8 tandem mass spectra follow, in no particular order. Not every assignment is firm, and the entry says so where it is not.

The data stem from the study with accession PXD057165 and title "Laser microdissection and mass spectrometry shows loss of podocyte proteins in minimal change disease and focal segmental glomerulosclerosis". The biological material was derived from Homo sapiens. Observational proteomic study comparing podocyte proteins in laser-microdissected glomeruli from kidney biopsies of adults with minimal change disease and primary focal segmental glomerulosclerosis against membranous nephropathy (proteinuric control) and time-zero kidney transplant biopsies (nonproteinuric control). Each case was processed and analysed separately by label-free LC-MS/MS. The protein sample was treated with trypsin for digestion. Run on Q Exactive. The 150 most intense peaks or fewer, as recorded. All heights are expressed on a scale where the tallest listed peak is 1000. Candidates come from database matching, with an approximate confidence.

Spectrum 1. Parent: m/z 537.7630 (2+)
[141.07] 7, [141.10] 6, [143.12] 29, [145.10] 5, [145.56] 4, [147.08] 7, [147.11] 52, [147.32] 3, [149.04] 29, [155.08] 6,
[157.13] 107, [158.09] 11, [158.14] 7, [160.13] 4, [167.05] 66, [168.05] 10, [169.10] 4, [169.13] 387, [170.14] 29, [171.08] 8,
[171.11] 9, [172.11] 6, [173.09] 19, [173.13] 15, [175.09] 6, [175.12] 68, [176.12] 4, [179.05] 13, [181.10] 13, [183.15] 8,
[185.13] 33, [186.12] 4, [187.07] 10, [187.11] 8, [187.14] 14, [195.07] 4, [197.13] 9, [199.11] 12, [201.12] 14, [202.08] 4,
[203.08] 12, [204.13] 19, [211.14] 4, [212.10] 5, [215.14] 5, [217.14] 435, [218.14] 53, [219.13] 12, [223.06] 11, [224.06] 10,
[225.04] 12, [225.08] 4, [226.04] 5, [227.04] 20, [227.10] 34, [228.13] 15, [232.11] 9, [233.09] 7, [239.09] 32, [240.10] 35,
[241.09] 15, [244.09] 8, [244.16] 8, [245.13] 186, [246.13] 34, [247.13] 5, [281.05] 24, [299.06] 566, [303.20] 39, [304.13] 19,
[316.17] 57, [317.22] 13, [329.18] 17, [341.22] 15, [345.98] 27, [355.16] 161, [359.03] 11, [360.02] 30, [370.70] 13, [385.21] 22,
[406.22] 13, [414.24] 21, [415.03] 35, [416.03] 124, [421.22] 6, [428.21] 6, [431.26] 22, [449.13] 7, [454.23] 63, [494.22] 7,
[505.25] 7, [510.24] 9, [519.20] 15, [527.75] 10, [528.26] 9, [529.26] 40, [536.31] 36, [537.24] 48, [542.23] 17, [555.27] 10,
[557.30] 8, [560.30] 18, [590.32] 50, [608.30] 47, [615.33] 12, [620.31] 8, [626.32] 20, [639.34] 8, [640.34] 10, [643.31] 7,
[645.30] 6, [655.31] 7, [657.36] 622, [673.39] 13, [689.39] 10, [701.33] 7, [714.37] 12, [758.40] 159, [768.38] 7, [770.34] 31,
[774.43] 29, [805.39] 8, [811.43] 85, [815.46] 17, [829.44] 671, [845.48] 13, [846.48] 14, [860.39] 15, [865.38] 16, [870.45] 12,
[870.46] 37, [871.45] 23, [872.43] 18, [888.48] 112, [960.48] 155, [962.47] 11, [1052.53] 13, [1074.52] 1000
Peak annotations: none
Possible peptides: no confident match

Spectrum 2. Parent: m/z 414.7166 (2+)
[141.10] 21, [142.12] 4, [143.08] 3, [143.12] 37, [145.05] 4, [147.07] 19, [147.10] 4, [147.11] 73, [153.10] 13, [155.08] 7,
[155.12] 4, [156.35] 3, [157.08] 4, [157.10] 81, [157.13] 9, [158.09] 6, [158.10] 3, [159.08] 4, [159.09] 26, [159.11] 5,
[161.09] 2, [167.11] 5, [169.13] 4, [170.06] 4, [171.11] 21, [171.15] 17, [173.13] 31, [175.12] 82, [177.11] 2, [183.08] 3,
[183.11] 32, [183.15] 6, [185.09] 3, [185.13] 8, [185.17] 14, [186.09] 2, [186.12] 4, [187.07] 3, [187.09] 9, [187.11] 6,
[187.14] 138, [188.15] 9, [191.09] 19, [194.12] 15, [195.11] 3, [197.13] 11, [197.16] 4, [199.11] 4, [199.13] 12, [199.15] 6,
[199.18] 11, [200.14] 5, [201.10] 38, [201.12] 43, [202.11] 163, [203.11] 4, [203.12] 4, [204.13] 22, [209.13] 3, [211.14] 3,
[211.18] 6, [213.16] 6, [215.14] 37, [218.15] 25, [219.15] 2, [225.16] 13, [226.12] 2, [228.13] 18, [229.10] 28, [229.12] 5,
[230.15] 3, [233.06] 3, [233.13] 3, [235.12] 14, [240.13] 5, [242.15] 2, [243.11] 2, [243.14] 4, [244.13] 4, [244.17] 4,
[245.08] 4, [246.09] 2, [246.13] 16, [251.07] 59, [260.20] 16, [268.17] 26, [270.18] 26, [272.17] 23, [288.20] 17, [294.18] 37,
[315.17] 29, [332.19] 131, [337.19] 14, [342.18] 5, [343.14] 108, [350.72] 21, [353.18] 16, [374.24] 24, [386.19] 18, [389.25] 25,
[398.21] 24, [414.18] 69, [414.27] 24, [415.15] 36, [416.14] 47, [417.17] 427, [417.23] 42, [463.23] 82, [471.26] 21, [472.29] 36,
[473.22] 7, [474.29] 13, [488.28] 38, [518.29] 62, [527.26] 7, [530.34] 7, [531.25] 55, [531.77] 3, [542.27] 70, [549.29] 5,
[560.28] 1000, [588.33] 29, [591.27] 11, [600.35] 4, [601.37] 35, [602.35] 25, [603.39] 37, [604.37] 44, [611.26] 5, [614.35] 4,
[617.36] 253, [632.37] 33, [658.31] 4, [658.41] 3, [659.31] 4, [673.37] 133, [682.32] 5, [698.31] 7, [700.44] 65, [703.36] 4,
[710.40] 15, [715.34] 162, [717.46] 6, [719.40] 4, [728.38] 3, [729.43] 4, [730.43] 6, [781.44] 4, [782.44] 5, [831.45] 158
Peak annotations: y1 +K at 147.11 | y2 +F at 294.18 | y5 +NSY at 658.31 | y6 +G at 715.34 | b2 +IG at 171.11 | b6 at 682.32 | y6-NH3 at 698.31 | b2-H2O at 153.10 | a2 at 143.12
Possible peptides:
#1 IGNSYFK: weak, 50%
#2 something else: weak, 50%

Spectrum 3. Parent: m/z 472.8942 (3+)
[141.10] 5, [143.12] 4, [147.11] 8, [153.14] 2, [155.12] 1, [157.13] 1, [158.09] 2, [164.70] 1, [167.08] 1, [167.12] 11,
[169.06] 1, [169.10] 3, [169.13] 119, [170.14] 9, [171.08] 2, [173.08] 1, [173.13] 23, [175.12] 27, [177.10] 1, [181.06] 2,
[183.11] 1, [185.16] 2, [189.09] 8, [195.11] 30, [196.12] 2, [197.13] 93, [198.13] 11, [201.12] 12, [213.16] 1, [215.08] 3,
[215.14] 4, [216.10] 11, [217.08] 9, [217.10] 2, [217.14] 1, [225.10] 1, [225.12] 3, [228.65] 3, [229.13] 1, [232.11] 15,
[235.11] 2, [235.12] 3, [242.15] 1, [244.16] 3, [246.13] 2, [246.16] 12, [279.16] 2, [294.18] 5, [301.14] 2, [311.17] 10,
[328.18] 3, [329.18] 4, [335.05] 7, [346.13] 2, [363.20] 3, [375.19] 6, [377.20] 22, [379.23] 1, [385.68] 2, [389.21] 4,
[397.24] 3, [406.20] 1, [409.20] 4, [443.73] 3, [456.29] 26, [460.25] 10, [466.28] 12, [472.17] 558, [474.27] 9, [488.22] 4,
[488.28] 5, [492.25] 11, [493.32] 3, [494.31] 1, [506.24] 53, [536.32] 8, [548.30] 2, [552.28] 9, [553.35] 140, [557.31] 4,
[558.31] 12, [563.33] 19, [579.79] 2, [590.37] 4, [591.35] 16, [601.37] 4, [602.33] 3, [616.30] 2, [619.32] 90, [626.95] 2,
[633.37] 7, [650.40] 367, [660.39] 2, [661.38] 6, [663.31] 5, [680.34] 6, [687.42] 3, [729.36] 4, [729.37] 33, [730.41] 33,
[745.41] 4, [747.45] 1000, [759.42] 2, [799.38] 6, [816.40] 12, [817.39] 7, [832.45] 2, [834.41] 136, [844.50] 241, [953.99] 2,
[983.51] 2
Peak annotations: y1 +R at 175.12 | y3 +AE at 375.19 | y5 +QV at 602.33 | y7++ +HF at 443.73 | y8 +P at 983.51 | y8++ at 492.25 | y1-NH3 at 158.09 | y4-NH3++ at 229.13 | a2 at 232.11
Possible peptides:
#1 C(cam)VSSPHFQVAER: weak, 45%
#2 something else: weak, 55%

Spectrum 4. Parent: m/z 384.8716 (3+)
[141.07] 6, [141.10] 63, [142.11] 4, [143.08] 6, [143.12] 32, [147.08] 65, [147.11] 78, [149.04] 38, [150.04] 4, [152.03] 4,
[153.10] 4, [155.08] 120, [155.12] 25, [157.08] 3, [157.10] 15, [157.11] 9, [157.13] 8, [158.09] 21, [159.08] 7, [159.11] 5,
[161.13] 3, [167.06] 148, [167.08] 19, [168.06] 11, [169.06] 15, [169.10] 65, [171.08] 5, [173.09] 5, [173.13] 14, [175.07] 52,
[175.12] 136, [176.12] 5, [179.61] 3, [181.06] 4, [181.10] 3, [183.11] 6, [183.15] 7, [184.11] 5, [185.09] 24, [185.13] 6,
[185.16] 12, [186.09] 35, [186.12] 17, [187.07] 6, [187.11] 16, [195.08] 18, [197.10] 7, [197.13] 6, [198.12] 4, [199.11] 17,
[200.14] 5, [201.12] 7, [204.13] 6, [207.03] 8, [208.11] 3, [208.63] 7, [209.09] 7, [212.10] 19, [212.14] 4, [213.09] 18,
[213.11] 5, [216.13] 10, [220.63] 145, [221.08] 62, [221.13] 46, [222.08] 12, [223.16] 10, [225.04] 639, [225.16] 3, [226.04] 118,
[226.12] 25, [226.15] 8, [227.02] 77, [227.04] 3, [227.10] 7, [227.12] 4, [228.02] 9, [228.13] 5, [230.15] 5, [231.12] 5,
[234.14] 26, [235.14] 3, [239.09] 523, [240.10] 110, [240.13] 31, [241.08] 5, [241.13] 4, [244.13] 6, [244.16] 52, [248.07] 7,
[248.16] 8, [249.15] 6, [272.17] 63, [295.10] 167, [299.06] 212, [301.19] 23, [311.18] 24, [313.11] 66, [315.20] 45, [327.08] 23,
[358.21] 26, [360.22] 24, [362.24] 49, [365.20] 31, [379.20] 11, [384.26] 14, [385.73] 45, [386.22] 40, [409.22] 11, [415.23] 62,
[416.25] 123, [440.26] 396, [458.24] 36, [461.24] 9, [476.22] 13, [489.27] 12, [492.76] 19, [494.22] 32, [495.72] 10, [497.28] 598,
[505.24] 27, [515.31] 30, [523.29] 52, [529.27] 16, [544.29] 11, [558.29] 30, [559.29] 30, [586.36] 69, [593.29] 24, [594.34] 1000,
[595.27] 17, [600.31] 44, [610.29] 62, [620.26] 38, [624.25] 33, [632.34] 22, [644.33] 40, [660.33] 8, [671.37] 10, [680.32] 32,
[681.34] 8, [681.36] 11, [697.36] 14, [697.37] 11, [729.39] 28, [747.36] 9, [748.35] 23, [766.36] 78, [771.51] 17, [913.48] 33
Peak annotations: y1 +R at 175.12 | y5 at 632.34 | y6 +P at 729.39 | y6++ at 365.20 | y8 +PS at 913.48 | y9++ +A at 492.76 | b2 +AP at 169.10 | b3 +A at 240.13 | y1-H2O at 157.11 | y1-NH3 at 158.09 | a2 at 141.10 | a3 at 212.14 | precursor-NH3+++ at 379.20 | a2 13C at 142.11 | y1 13C at 176.12 | b3 13C at 241.13
Possible peptides:
#1 APAPSPAKEER: very weak, 30%
#2 something else: moderate, 70%

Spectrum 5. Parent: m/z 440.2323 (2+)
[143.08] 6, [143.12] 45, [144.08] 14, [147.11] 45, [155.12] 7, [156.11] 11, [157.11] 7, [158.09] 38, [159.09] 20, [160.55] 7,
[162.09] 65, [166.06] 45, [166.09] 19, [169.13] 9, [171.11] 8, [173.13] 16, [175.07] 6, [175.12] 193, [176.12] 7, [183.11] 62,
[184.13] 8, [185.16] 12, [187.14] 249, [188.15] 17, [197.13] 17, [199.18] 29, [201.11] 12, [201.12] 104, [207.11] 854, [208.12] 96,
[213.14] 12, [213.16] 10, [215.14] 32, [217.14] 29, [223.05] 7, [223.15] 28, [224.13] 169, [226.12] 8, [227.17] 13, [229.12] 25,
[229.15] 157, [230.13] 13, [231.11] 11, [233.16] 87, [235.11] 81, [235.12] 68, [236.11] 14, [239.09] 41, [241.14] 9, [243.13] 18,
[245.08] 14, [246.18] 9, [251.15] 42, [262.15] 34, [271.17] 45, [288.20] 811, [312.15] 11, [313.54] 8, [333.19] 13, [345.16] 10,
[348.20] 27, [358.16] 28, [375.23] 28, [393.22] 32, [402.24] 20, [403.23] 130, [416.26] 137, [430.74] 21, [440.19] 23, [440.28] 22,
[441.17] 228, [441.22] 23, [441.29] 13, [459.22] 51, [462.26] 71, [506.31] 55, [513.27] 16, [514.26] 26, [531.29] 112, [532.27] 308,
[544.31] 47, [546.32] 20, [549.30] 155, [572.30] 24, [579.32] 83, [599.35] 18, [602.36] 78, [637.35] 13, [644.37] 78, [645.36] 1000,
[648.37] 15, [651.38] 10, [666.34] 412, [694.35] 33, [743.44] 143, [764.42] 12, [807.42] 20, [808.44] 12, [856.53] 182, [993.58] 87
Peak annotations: y1 +R at 175.12 | y2 +I at 288.20 | y3 +D at 403.23 | y4 +E at 532.27 | y5 +L at 645.36 | b2 +SF at 235.11 | y1-H2O at 157.11 | y1-NH3 at 158.09 | y2-NH3 at 271.17 | y4-H2O at 514.26 | b4-H2O at 459.22 | a2 at 207.11 | int(DI-CO) at 201.12 | int(LE-CO) at 215.14 | int(DI) at 229.12 | int(LE) at 243.13 | int(ED) at 245.08 | int(LED) at 358.16 | y1 13C at 176.12 | a2 13C at 208.12 | b2 13C at 236.11
Possible peptides:
#1 SFLEDIR: strong, 85%
#2 something else: very weak, 15%
PTMs: none
Formula: C39H62N10O13

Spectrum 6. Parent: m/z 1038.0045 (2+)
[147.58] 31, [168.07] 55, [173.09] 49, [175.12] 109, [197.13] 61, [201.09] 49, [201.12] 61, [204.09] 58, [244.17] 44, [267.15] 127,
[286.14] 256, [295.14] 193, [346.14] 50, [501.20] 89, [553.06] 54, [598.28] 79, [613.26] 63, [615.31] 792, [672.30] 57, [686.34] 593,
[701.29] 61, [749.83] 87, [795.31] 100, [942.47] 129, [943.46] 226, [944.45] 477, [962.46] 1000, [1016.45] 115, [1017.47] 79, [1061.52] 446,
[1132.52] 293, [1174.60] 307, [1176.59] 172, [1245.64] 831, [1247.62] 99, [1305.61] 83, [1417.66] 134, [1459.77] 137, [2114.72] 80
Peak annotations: y5 at 615.31 | y6 +A at 686.34 | y8 +FE at 962.46 | y9 +V at 1061.52 | y10 +L at 1174.60 | y11 +A at 1245.64 | y13 +TL at 1459.77 | b2 +AE at 201.09 | b5 +DNA at 501.20 | y5-NH3 at 598.28 | y8-H2O at 944.45 | a2 at 173.09
Possible peptides:
#1 AEDNADTLALVFEAPNQEK: very strong, 99%
PTMs: none
Formula: C89H139N23O34

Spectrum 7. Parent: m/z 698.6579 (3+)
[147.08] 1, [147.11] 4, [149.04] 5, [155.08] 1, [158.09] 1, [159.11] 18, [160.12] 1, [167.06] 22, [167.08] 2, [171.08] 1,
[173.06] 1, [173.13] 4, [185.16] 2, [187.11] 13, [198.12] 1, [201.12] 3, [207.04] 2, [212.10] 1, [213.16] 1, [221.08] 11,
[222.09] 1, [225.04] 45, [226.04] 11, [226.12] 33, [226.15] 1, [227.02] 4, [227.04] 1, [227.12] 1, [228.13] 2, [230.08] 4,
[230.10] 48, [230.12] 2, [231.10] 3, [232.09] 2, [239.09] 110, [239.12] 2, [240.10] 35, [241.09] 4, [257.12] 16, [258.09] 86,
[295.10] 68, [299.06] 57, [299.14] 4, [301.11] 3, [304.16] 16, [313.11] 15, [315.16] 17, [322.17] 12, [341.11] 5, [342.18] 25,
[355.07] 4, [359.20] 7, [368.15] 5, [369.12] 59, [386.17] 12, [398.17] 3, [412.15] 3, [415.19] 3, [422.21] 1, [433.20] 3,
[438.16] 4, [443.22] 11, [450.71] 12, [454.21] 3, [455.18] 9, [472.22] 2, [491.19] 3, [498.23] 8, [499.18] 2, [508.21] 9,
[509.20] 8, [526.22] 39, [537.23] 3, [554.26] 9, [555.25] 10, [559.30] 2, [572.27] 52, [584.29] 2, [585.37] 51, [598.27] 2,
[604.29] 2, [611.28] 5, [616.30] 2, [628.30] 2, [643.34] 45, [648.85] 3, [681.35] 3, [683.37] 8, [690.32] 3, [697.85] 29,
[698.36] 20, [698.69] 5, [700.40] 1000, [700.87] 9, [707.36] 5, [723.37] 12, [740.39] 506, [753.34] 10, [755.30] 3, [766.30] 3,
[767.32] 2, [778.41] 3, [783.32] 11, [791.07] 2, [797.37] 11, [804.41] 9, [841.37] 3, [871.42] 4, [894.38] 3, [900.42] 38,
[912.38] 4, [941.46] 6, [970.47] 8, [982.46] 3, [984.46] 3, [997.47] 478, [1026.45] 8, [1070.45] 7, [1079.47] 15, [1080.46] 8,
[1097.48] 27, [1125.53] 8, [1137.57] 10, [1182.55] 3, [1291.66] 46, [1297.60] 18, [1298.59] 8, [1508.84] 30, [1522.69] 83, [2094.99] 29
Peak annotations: none
Possible peptides: no peptide assigned

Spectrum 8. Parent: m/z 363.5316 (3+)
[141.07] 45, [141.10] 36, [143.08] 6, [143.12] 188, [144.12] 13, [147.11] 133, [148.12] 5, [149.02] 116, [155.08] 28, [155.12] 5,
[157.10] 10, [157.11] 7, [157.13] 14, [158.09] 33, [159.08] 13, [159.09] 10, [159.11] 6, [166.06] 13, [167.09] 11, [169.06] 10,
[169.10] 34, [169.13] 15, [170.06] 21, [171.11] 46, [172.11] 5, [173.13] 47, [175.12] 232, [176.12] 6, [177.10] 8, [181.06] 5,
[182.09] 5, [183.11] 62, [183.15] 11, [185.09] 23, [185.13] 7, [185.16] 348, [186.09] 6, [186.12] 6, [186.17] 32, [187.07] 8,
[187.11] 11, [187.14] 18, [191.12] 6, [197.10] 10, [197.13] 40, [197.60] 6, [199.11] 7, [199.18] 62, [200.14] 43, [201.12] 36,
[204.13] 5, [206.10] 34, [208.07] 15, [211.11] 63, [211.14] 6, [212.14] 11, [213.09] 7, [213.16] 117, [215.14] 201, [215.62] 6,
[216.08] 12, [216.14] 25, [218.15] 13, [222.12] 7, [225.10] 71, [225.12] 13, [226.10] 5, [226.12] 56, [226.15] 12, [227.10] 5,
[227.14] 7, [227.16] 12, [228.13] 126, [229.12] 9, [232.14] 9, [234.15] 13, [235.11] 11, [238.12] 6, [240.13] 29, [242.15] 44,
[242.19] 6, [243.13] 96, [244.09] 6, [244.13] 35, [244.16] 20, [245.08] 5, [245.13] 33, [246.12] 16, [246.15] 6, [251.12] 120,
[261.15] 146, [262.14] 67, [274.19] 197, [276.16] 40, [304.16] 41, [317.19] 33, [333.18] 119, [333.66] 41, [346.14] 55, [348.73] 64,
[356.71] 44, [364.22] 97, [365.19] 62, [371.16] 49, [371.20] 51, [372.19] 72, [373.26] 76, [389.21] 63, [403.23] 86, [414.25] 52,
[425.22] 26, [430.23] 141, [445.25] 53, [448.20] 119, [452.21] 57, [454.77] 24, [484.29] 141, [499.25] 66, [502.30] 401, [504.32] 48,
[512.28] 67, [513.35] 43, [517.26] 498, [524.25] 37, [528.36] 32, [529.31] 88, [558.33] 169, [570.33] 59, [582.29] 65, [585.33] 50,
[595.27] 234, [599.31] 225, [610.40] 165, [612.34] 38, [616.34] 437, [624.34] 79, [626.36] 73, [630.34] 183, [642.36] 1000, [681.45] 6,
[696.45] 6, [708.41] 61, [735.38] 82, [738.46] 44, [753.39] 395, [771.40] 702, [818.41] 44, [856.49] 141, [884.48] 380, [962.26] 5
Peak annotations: y1 +K at 147.11 | y2 +N at 261.15 | y3 +Q at 389.21 | b2 +SV at 187.11 | b3 +G at 244.13 | b5 +VS at 430.23 | y3-H2O at 371.20 | y3-NH3 at 372.19 | y6-NH3++ at 365.19 | y8-H2O at 884.48 | b2-H2O at 169.10 | b3-H2O at 226.12 | a2 at 159.11 | y1 13C at 148.12
Possible peptides:
#1 SVGVSNRQNK: very weak, 35%
#2 something else: moderate, 65%